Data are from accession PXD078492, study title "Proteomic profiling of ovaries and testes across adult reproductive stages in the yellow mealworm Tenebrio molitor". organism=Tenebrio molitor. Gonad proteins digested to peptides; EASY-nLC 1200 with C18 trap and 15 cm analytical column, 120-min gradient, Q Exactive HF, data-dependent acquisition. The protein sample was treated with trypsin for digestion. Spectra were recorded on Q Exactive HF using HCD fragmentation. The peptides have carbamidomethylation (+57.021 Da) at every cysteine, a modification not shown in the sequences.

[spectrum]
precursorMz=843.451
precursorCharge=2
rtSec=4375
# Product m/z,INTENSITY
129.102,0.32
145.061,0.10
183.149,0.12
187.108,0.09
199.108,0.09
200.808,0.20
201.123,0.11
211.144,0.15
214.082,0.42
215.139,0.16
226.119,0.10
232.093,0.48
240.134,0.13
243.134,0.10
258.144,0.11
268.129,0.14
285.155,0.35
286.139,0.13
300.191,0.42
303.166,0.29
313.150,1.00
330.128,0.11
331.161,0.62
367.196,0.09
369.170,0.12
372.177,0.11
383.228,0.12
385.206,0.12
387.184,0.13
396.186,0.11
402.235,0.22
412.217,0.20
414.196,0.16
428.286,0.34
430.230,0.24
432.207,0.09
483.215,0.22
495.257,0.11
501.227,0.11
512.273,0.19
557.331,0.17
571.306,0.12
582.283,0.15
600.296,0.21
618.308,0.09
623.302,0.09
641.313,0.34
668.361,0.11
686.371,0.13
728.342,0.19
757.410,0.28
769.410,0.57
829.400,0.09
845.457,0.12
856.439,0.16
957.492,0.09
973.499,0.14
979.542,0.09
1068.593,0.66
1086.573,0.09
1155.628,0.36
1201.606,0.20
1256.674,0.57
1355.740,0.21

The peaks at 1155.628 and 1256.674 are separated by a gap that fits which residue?
Observed difference: 101.046. Matching residue: threonine (T). Residue mass: 101.048.

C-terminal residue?
A (alanine).

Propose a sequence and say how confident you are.
SGSVVTSPTIAEEKPLA (firm)

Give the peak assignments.
- 300.191: y3 +PLA
- 428.286: y4 +K
- 557.331: y5 +E
- 686.371: y6 +E
- 757.410: y7 +A
- 1068.593: y10 +PTI
- 1155.628: y11 +S
- 1256.674: y12 +T
- 1355.740: y13 +V
- 145.061: b2 +SG
- 232.093: b3 +S
- 331.161: b4 +V
- 430.230: b5 +V
- 618.308: b7 +TS
- 668.361: y6-H2O
- 214.082: b3-H2O
- 313.150: b4-H2O
- 412.217: b5-H2O
- 600.296: b7-H2O
- 303.166: a4
- 402.235: a5
- 183.149: internal-PL-CO
- 187.108: internal-SV
- 199.108: internal-PT
- 201.123: internal-VT
- 211.144: internal-PL
- 215.139: internal-TI
- 240.134: internal-EK-H2O
- 258.144: internal-EK
- 268.129: internal-TSP-H2O
- 286.139: internal-TSP
- 330.128: internal-AEE
- 383.228: internal-PTIA
- 385.206: internal-VTSP
- 512.273: internal-PTIAE
- 641.313: internal-PTIAEE